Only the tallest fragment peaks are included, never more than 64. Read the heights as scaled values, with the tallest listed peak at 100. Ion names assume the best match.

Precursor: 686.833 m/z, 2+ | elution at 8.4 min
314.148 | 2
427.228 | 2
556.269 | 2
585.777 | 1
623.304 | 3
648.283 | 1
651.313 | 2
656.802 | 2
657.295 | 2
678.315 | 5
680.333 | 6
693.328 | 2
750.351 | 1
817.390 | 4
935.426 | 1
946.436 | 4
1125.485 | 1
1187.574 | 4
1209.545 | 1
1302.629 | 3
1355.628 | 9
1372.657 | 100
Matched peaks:
623.30	y5
680.33	y6
817.39	y7
946.44	y8
1187.57	y10
651.31	y11^2+
314.15	b3
427.23	b4
556.27	b5
693.33	b6
750.35	b7
935.43	b9
585.78	y10-NH3^2+
678.32	parent-NH3^2+
1372.66	parent
Top hit: ANQLEHGGQW(kyn)TK
Posterior probability: 0.90
Modified residues: oxidation to kynurenine on W10; Elemental formula: C58H89N19O20; Calculated mass: 1371.6531 Da; Intensity explained: 88%; Bonds covered: 8 of 11; Protein: 5-oxopent-3-ene-1,2,5-tricarboxylate decarboxylase (Amuc_0064, B2ULC0); Observed mass: 1371.651 Da

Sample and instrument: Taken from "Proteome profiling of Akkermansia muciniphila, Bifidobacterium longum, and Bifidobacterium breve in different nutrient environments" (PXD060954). Species sampled: Akkermansia muciniphila ATCC BAA-835. Recorded for this sample: strain: ATCC BAA-835; treatment: monoculture; medium: BHI base medium; material: cell pellet; time: 24 h. The digestion used trypsin. The instrument used was timsTOF Pro.